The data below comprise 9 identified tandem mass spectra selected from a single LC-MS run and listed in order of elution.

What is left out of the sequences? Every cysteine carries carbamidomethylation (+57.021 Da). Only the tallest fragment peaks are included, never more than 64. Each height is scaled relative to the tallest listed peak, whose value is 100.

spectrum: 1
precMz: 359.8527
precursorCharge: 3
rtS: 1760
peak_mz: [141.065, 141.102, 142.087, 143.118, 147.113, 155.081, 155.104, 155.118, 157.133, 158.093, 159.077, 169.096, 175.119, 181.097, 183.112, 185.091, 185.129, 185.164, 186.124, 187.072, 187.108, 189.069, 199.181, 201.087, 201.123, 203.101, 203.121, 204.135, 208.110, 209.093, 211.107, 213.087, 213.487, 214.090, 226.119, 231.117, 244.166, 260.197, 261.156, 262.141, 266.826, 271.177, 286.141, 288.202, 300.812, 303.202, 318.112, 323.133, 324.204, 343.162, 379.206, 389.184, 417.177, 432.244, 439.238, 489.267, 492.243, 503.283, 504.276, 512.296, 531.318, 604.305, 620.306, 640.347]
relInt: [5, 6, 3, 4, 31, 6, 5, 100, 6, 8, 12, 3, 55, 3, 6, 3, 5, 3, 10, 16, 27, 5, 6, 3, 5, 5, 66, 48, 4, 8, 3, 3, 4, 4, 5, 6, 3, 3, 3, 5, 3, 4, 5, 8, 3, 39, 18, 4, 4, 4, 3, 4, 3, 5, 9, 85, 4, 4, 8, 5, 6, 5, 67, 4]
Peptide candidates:
#1 QPDPQSHLR, probability 0.90
Monoisotopic mass: 1076.5363 Da
Intensity explained: 13%
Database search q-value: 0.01
From protein: Calpastatin (Cast, P27321)
Residues whose order the peaks leave open: Q1-P2, D3-P4, S6-H7
Assignments:
mz,ion
175.119,y1
288.202,y2
512.296,y4
640.347,y5
226.119,b2
158.093,y1-NH3
271.177,y2-NH3
208.110,b2-H2O
209.093,b2-NH3
323.133,b3-H2O
Likely co-fragmented peptide: VMGEVGK (2+), giving y1 147.113, y2 204.135, b2 231.117, y3 303.202, y4 432.244, y5 489.267, y6 620.306

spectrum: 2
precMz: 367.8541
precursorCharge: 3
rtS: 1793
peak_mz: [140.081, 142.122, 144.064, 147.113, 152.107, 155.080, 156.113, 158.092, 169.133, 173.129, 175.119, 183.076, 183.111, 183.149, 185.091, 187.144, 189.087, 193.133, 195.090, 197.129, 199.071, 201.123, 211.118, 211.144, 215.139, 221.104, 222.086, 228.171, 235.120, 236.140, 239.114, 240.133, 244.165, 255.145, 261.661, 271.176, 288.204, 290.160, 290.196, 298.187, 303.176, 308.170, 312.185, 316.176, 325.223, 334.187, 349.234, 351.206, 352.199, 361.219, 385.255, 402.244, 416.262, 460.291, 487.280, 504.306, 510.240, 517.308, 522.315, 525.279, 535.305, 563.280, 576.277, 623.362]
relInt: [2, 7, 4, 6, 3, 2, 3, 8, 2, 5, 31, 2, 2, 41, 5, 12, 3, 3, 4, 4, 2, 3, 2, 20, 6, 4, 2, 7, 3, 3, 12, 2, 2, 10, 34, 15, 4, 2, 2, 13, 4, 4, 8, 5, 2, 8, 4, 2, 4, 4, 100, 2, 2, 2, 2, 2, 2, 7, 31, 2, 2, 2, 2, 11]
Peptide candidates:
#1 TTQSMHLQR, probability 0.90
Monoisotopic mass: 1100.5397 Da
Intensity explained: 10%
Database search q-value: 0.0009
From protein: Rho GTPase-activating protein 12 (Arhgap12, A0A8I6AN18)
Residues whose order the peaks leave open: T1-H6
Assignments:
mz,ion
175.119,y1
303.176,y2
416.262,y3
158.092,y1-NH3
185.091,b2-H2O

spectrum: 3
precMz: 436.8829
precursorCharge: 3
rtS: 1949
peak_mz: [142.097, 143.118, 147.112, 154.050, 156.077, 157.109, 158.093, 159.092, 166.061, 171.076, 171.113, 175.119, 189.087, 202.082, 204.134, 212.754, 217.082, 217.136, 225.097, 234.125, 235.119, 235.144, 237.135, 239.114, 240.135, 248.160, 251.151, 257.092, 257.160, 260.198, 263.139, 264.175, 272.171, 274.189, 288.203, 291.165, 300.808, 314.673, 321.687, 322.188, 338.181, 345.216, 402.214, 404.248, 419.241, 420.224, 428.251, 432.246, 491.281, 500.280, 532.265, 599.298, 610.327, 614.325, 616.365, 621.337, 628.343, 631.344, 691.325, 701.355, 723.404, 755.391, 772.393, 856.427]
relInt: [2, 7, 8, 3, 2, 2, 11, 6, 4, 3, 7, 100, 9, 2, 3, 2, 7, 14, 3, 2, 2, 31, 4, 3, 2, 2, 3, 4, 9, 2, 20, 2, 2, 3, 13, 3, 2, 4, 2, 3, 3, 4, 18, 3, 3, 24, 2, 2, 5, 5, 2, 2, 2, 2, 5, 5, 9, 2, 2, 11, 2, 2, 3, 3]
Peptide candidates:
#1 SEVHTHWSPTK, probability 0.90
Monoisotopic mass: 1307.6258 Da
Intensity explained: 10%
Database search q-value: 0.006
From protein: Apolipoprotein B-100 (Apob, Q7TMA5)
Residues whose order the peaks leave open: S1-E2, V3-H4
Assignments:
mz,ion
147.112,y1
248.160,y2
345.216,y3
432.246,y4
755.391,y6
856.427,y7
217.082,b2
691.325,b6
189.087,a2
159.092,imm. W
Likely co-fragmented peptide: MIHSLSGK (2+), giving y2 204.134, y3 291.165, y4 404.248, y5 491.281, y6 628.343

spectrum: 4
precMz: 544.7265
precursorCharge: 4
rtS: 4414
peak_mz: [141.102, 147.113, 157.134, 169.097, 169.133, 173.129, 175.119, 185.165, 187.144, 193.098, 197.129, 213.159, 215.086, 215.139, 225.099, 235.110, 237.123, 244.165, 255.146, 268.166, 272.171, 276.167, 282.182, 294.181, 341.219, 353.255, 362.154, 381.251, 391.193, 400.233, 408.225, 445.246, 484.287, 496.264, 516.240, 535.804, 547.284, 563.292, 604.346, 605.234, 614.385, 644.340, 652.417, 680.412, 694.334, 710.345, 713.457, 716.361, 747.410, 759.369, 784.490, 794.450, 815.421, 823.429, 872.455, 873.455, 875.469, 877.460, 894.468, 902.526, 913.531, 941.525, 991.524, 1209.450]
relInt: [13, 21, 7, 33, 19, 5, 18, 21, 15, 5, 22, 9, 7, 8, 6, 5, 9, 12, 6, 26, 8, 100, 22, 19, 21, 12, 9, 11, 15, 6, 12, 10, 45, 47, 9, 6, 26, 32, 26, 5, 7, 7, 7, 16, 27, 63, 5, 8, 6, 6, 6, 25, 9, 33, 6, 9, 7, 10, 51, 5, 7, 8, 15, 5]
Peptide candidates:
#1 SHHPFEDEDDCLMYQPR, probability 0.90
Monoisotopic mass: 2174.8786 Da
Intensity explained: 12%
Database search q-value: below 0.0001
Residues whose order the peaks leave open: S1-H2, P4-D10, C11-L12
Assignments:
mz,ion
175.119,y1
272.171,y2
400.233,y3
563.292,y4
694.334,y5
225.099,b2
362.154,b3
1209.450,b10
605.234,b10^2
255.146,y2-NH3
Likely co-fragmented peptide: LRVDPVNFK (2+), giving y1 147.113, y2 294.181, y3 408.225, b4 484.287, y5 604.346, b6 680.412, b7 794.450, b8 941.525

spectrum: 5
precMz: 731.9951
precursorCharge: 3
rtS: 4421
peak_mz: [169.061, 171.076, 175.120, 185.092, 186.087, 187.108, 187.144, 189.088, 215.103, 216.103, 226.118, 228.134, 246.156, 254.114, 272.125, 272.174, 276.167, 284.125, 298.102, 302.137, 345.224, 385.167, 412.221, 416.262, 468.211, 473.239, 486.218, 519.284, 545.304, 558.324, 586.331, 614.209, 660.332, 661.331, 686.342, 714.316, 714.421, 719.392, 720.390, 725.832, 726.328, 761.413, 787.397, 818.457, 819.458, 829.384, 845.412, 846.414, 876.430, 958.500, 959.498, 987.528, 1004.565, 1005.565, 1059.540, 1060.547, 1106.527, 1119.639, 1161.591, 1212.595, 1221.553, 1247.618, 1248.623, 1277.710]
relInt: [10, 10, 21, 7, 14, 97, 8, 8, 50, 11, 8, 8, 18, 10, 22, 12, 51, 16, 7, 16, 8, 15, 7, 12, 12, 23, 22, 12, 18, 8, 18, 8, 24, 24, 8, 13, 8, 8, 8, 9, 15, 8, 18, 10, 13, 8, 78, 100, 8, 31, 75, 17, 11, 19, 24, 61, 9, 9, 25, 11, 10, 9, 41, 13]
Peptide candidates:
#1 QGEDNSITQDTEDLEKDTR, probability 0.90
Monoisotopic mass: 2192.9669 Da
Intensity explained: 14%
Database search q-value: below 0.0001
From protein: Protein LYRIC (Mtdh, Q9Z1W6)
Residues whose order the peaks leave open: Q1-G2, E3-I7, T8-Q9, T11-E12, L14-E15, K16-D17
Assignments:
mz,ion
175.120,y1
276.167,y2
519.284,y4
761.413,y6
876.430,y7
1106.527,y9
1221.553,y10
725.832,y12^2
186.087,b2
169.061,b2-NH3
298.102,b3-NH3
614.209,b6-NH3
726.328,y12^2 13C

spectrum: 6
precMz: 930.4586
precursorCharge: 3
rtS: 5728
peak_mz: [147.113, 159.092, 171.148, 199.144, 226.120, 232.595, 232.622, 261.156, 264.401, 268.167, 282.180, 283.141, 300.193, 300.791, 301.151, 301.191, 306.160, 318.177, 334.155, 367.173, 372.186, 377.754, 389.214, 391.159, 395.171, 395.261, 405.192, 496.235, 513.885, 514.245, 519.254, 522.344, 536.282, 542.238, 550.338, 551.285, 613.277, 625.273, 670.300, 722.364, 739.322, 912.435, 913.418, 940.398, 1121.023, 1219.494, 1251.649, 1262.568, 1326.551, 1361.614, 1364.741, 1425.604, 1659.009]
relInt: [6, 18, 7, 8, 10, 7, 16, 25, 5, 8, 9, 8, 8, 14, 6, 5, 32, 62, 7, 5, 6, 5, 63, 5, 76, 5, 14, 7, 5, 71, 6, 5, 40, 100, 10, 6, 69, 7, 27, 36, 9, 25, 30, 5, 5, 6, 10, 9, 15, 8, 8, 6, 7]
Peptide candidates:
#1 VVTIHPGGFQTNIVGSQDSWDKM(+15.99)EK, probability 0.90
Monoisotopic mass: 2788.3490 Da
Intensity explained: 12%
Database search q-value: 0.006
From protein: Estradiol 17-beta-dehydrogenase 2 (Hsd17b2, Q62730)
Residues whose order the peaks leave open: I4-H5, P6-N12, G15-D21, K22-E24
Assignments:
mz,ion
147.113,y1
551.285,y4
1326.551,y11
199.144,b2
300.193,b3
550.338,b5
1251.649,b12
1364.741,b13
1262.568,y11-CH4SO
282.180,b3-H2O
395.261,b4-H2O
171.148,a2
159.092,imm. W

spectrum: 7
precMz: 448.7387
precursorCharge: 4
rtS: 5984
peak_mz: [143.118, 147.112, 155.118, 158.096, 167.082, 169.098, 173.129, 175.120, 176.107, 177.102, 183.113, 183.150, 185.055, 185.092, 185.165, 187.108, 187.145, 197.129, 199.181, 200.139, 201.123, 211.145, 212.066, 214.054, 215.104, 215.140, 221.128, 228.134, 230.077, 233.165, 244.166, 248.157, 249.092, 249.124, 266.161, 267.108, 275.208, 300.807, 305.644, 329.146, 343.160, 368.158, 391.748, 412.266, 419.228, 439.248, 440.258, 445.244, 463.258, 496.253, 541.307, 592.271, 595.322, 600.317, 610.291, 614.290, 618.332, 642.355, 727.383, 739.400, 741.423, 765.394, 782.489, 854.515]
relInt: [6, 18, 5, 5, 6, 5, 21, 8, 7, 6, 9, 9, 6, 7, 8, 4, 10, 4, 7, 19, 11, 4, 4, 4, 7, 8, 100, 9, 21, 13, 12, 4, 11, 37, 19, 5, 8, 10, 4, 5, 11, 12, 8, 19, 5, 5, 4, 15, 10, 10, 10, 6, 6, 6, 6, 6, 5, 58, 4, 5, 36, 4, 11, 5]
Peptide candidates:
#1 TFLTM(+15.99)VDNLVTEHKK, probability 0.99
Monoisotopic mass: 1790.9237 Da
Intensity explained: 71%
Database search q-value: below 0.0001
From protein: Cytochrome P450 2D3 (Cyp2d3, P12938)
Residues whose order the peaks leave open: T1-F2, L3-T4, V6-N8
Assignments:
mz,ion
147.112,y1
275.208,y2
412.266,y3
541.307,y4
642.355,y5
741.423,y6
854.515,y7
249.124,b2
463.258,b4
610.291,b5
445.244,b4-H2O
592.271,b5-H2O
221.128,a2
173.129,internal VT-CO
183.113,internal VT-H2O
187.108,internal VD-CO
187.145,internal LT-CO
197.129,internal LT-H2O
200.139,internal NL-CO
201.123,internal VT
215.104,internal VD
215.140,internal LT
228.134,internal NL
230.077,internal DN
249.092,internal TM(+15.99)
266.161,internal HK
267.108,internal EH
329.146,internal VDN
343.160,internal DNL
368.158,internal TEH
496.253,internal TEHK

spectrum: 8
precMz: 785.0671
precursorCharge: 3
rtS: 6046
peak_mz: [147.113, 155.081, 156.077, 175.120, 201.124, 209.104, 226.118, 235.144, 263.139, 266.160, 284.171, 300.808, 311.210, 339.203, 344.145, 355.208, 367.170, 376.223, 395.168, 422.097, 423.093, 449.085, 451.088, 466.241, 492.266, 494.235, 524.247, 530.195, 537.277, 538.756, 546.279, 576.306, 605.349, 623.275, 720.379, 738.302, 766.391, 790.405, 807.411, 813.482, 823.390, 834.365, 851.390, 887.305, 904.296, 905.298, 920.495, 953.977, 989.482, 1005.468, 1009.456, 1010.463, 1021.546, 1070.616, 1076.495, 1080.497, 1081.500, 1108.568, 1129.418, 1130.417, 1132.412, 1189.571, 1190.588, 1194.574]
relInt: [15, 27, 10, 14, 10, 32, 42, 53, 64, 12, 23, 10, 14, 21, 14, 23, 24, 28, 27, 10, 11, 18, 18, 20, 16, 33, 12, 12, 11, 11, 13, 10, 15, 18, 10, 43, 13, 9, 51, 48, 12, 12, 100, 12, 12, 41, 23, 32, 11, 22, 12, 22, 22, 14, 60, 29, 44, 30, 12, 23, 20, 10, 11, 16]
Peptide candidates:
#1 VYLAPDGTSSEYGSIPVDINKK, probability 0.90
Monoisotopic mass: 2352.1849 Da
Intensity explained: 18%
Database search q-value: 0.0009
From protein: Plexin-B2 (Plxnb2, A6K7K6)
Residues whose order the peaks leave open: V1-Y2, P5-Y12, G13-I15, P16-K21
Assignments:
mz,ion
147.113,y1
813.482,y7
1070.616,y10
953.977,y18^2
989.482,y19^2
263.139,b2
376.223,b3
235.144,a2

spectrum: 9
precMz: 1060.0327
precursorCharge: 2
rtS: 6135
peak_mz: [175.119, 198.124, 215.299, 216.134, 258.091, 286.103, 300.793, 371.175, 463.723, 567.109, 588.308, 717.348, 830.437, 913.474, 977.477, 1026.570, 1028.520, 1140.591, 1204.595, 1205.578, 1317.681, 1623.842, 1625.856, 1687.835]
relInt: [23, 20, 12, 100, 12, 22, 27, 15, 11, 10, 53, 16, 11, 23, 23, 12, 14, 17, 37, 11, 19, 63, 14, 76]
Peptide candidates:
#1 DTSKPCLINIM(+15.99)IEPQSTR, probability 0.90
Monoisotopic mass: 2118.0449 Da
Intensity explained: 83%
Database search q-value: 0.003
From protein: 2-hydroxyacyl-CoA lyase 1 (Hacl1, Q8CHM7)
Residues whose order the peaks leave open: D1-K4, P5-L7, N9-I10, P14-T17
Assignments:
mz,ion
175.119,y1
588.308,y5
717.348,y6
830.437,y7
977.477,y8
1204.595,y10
1317.681,y11
1687.835,y14
913.474,y8-CH4SO
1140.591,y10-CH4SO
1623.842,y14-CH4SO
286.103,b3-H2O
198.124,internal SK-H2O
216.134,internal SK
258.091,internal PC
371.175,internal PCL

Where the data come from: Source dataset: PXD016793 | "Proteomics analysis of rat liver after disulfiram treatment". Species of origin: Rattus norvegicus. Conditions of this sample: strain: Sprague-Dawley; material: liver; treatment: disulfiram; dose: 100 mg/kg body weight; medium: standard diet; time: 12 weeks. The sample was digested using trypsin. Fragment spectra were generated by HCD and measured on Q Exactive.